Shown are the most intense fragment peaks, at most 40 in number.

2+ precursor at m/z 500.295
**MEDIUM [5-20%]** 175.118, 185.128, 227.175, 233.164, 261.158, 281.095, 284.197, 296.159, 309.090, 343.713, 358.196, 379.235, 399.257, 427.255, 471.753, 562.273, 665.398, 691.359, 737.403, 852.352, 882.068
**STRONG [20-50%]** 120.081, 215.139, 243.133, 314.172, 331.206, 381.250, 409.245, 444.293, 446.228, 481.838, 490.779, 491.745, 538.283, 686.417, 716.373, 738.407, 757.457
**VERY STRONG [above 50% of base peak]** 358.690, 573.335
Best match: ELAIEIGVR
Estimated confidence: 0.99
Modified residues: none
Monoisotopic mass: 998.5760 Da
Bonds covered: 6 of 8
Annotated peaks: 573.335: y5, 757.457: y7, 686.417: y6, 331.206: y3, 444.293: y4, 243.133: b2, 409.245: b4-H2O, 215.139: a2, 314.172: b3, 538.283: b5-H2O, 185.128: internal-LA, 343.713: y6²⁺, 175.118: y1, 427.255: b4, 296.159: b3-H2O, 379.235: y7²⁺, 399.257: a4

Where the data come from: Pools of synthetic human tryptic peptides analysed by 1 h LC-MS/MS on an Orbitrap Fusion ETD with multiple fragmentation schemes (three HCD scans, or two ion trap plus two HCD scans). Precursor fragmentation: HCD. The sample consists of synthetic peptides.